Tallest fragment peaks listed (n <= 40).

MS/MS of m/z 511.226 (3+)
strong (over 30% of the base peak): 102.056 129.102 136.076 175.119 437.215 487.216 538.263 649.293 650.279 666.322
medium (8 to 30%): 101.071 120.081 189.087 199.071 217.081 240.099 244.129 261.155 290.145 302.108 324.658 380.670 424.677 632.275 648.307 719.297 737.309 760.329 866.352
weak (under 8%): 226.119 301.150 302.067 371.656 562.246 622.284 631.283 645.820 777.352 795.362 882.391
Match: KDEGGYSEQTFDR (99%)
PTMs: none
Calculated monoisotopic mass: 1530.6587 Da
Matched intensity: 85%
Bonds covered: 9 of 12
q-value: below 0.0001
Matched peaks: 538.26 y(4) | 437.22 y(3) | 666.32 y(5) | 650.28 b(6) | 136.08 Imm-Y | 175.12 y(1) | 649.29 y(5)-NH3 | 102.06 Imm-E | 487.22 b(5) | 737.31 b(7) | 290.15 y(2) | 648.31 y(5)-H2O | 217.08 int(SE) | 719.30 b(7)-H2O | 199.07 int(SE-H2O) | 866.35 b(8) | 244.13 b(2) | 324.66 y(5)-H2O 2+ | 632.28 b(6)-H2O | 101.07 Imm-Q | 120.08 Imm-F | 424.68 b(8)-H2O 2+ | 189.09 int(SE-CO) | 795.36 y(6) | 622.28 a(6) | 882.39 y(7) | 777.35 y(6)-H2O | 226.12 b(2)-H2O

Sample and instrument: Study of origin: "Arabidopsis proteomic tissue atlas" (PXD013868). This sample is of Arabidopsis thaliana origin. Sample details: strain: Columbia-0; genotype: wild type. Protein digestion was performed with trypsin. Data were collected with HCD fragmentation on Q Exactive HF.